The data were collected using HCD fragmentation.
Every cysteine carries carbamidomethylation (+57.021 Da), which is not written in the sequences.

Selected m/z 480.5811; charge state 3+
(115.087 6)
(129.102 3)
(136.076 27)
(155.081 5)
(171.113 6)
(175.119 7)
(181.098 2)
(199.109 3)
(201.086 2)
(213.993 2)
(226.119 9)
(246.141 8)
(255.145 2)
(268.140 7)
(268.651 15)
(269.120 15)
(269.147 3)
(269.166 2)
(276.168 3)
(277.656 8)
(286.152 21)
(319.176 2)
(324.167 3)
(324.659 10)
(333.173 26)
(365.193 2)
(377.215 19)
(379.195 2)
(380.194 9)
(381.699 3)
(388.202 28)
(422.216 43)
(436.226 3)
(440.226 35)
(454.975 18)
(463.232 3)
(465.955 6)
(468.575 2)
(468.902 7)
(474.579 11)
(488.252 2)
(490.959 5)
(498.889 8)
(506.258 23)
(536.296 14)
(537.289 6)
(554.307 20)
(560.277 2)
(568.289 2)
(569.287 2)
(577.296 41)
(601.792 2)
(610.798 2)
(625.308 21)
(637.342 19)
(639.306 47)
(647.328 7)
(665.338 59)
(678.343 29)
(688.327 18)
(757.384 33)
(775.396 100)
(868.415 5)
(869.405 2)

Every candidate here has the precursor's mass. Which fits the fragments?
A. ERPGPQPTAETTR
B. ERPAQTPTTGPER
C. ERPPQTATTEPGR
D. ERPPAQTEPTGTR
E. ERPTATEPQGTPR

A fits best.

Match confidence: 0.99
Fragment annotation: 155.081 is int(PG), 171.113 is int(PT-CO), 175.119 is y(1), 181.098 is int(PT-H2O), 199.109 is int(PT), 201.086 is int(AE), 226.119 is int(PQ), 268.140 is b(2)-H2O, 276.168 is y(2), 286.152 is b(2), 324.167 is b(6)-H2O++, 324.659 is b(6)-NH3++, 333.173 is b(6)++, 365.193 is b(3)-H2O, 377.215 is y(3), 379.195 is y(7)-H2O++, 380.194 is int(PGPQ), 381.699 is b(7)++, 388.202 is y(7)++, 422.216 is b(4)-H2O, 440.226 is b(4), 474.579 is precursor-H2O+++, 488.252 is y(4)-H2O, 506.258 is y(4), 569.287 is y(11)-NH3++, 577.296 is y(5), 637.342 is a(6), 647.328 is b(6)-H2O, 665.338 is b(6), 678.343 is y(6), 757.384 is y(7)-H2O, 775.396 is y(7)